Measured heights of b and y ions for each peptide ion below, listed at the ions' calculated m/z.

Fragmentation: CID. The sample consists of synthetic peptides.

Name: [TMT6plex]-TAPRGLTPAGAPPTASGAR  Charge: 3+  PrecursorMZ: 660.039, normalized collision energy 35
-----
303.178: 4 <y3>
328.208: 11 <b4^2>
330.177: 8 <y7^2>
331.218: 6 <b1>
356.719: 5 <b5^2>
378.704: 50 <y8^2>
390.210: 5 <y4>
402.255: 11 <b2>
413.261: 2 <b6^2>
414.222: 1 <y9^2>
442.733: 5 <y10^2>
461.247: 8 <y5>
463.785: 14 <b7^2>
512.311: 4 <b8^2>
526.778: 7 <y12^2>
547.830: 17 <b9^2>
562.294: 18 <y6>
576.340: 38 <b10^2>
577.302: 30 <y13^2>
611.859: 86 <b11^2>
633.844: 3 <y14^2>
708.912: 2 <b13^2>
712.430: 3 <b5>
740.405: 4 <y16^2>
756.400: 100 <y8>
759.435: 14 <b14^2>
788.931: 13 <y17^2>
794.954: 14 <b15^2>
824.450: 21 <y18^2>
825.514: 7 <b6>
827.437: 9 <y9>
838.470: 12 <b16^2>
866.981: 17 <b17^2>
884.458: 28 <y10>
902.499: 27 <b18^2>
926.562: 10 <b7>
955.496: 9 <y11>
1052.548: 32 <y12>
1094.652: 3 <b9>
1151.673: 6 <b10>
1153.596: 3 <y13>
1222.711: 30 <b11>
1266.680: 1 <y14>
1323.702: 6 <y15>
-----

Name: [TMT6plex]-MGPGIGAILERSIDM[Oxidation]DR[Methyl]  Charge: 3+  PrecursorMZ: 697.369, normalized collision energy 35
-----
361.211: 2 <b1>
418.232: 2 <b2>
451.197: 17 <y3>
461.724: 4 <y7^2>
566.224: 1 <y4>
572.306: 2 <b4>
582.788: 1 <y9^2>
662.884: 6 <b11^2>
679.308: 7 <y5>
685.390: 2 <b5>
706.400: 1 <b12^2>
742.412: 2 <b6>
762.942: 3 <b13^2>
766.340: 2 <y6>
813.449: 6 <b7>
820.456: 100 <b14^2>
836.938: 2 <y15^2>
865.449: 5 <y16^2>
893.973: 1 <b15^2>
926.533: 4 <b8>
951.487: 27 <b16^2>
1039.617: 1 <b9>
1168.660: 3 <b10>
-----

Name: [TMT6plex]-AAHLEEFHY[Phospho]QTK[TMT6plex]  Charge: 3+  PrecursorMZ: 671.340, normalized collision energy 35
-----
255.155: 4 <b3^2>
301.207: 11 <b1>
303.195: 1 <y3^2>
311.697: 4 <b4^2>
372.244: 14 <b2>
376.276: 62 <y1>
424.709: 4 <y4^2>
440.740: 47 <b6^2>
477.323: 47 <y2>
493.239: 85 <y5^2>
509.303: 32 <b3>
514.274: 41 <b7^2>
566.773: 100 <y6^2>
582.804: 52 <b8^2>
605.382: 80 <y3>
622.387: 82 <b4>
631.294: 51 <y7^2>
695.816: 9 <y8^2>
704.318: 74 <b9^2>
751.430: 54 <b5>
752.358: 40 <y9^2>
768.348: 50 <b10^2>
818.872: 8 <b11^2>
820.887: 17 <y10^2>
848.412: 96 <y4>
856.406: 8 <y11^2>
880.473: 90 <b6>
985.471: 14 <y5>
1027.541: 62 <b7>
1132.539: 4 <y6>
1164.600: 4 <b8>
-----

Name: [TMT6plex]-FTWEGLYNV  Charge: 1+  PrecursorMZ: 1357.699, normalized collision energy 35
-----
478.286: 8 <b2>
664.366: 13 <b3>
694.341: 1 <y6>
793.408: 52 <b4>
850.430: 43 <b5>
880.420: 2 <y7>
963.514: 94 <b6>
1126.577: 100 <b7>
1240.620: 71 <b8>
-----